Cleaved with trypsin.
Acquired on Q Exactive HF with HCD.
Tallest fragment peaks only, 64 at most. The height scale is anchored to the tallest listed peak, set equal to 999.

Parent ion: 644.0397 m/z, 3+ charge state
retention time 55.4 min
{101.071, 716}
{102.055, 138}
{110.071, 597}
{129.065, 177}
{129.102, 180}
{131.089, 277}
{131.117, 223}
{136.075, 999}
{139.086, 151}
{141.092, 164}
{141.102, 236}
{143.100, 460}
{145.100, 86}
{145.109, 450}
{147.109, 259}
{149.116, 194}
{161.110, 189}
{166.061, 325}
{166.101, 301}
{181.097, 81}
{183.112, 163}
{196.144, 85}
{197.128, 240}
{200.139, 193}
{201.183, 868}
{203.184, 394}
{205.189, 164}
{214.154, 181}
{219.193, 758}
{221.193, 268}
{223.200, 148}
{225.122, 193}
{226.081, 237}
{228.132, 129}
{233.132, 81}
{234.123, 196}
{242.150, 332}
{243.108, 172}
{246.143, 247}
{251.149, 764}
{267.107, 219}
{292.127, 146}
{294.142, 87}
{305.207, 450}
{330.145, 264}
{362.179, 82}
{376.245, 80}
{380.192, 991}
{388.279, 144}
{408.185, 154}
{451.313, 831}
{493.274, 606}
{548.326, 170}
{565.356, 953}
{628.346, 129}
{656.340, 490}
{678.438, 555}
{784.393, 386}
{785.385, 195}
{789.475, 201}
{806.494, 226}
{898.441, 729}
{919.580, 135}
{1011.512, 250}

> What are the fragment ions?
y1 451.313; y2 565.356; y3 678.438; y4 806.494; y5 919.580; b2 251.149; b3 380.192; b4 493.274; b5 656.340; b6 784.393; b7 898.441; b8 1011.512; y2-NH3 548.326; y4-NH3 789.475; b3-H2O 362.179; NI-CO internal 200.139; LQ-CO internal 214.154; NI internal 228.132; LQ internal 242.150; QN internal 243.108; HE internal 267.107; YQ internal 292.127; imm. Q 101.071; imm. E 102.055; imm. H 110.071; imm. Y 136.075; whole tag 305.207

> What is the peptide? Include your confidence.
IHELYQNILQLNK(+304.21) (prob. 99%)

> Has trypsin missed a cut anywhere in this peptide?
None were missed.

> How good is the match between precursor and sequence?
Calculation gives m/z 644.0403, hence an error of -0.9 ppm.

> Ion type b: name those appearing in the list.
b2, b3, b4, b5, b6, b7 and b8.